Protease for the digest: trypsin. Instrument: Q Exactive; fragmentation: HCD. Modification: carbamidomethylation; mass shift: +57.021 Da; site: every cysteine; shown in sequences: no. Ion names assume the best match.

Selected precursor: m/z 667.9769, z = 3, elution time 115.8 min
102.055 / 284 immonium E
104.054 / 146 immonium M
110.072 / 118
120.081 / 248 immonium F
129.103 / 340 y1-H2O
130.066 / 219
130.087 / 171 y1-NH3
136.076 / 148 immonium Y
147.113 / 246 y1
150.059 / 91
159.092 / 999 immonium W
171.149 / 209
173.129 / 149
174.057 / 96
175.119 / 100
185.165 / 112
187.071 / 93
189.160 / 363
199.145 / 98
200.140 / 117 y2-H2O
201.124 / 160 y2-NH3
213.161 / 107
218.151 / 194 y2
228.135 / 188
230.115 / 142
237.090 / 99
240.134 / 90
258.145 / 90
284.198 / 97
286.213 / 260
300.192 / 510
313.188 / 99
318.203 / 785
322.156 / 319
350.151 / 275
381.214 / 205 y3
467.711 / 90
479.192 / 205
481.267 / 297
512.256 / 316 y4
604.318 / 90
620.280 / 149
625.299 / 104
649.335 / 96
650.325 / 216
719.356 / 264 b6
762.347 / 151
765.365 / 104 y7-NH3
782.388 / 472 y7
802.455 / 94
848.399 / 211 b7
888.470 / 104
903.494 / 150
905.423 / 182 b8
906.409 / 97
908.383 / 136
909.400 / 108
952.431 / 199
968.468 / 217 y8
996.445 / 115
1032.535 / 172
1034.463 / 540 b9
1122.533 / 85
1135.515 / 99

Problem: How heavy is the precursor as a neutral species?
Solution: M = (m/z − 1.00728) × 3 = 2000.909 Da.

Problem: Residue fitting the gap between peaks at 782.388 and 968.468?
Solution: The spacing of 186.080 matches tryptophan (W), whose residue mass is 186.079.

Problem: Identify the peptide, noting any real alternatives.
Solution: KPFCSVEGEWNGVMYAK
Match probability: 99%

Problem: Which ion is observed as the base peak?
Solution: You are looking at immonium W at m/z 159.092, which corresponds to the immonium ion of tryptophan.

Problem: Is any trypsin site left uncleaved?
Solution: Missed sites: 0.